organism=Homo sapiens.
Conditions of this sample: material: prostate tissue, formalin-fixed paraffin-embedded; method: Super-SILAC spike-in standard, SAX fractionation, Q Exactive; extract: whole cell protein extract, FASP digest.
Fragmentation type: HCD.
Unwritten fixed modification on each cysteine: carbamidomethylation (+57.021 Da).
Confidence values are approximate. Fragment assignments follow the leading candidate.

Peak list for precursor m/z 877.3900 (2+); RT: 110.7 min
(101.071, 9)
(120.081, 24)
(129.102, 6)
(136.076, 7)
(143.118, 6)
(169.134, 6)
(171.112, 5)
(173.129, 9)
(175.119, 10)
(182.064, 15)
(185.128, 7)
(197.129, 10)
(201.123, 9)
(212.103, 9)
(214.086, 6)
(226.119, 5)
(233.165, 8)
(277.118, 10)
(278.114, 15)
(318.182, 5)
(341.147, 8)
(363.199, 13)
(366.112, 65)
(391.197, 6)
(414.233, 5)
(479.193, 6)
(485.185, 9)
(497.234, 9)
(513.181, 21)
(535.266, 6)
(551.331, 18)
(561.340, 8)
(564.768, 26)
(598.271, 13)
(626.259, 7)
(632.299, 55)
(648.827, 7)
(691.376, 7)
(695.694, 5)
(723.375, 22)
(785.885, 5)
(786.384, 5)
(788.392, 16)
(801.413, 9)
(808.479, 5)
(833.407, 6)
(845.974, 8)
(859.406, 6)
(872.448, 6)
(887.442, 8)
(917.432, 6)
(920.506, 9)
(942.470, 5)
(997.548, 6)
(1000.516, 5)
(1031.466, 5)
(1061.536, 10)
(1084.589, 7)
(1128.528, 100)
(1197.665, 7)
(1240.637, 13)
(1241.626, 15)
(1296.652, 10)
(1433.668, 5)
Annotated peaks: 175.119 y1 +R; 363.199 y3 +ST; 632.299 y6 +PGD; 788.392 y8 +GV; 917.432 y9 +E; 1031.466 y10 +N; 1128.528 y11 +P; 564.768 y11^2; 366.112 b2 +[Acetyl]-CY; 513.181 b3 +F; 626.259 b4 +I; 485.185 a3; 598.271 a4; 169.134 internal VP-CO; 197.129 internal VP; 212.103 internal PN; 341.147 internal PNE; 497.234 internal PNEGV; 120.081 immonium F; 136.076 immonium Y
Peptide: [Acetyl]-CYFIPNEGVPGDSTR
Conf.: probable
Elemental formula: C76H112N20O26S
Theoretical neutral mass: 1752.7777 Da
Error: -7.0 ppm
Explained intensity: 54%
Precursor neutral mass: 1752.765 Da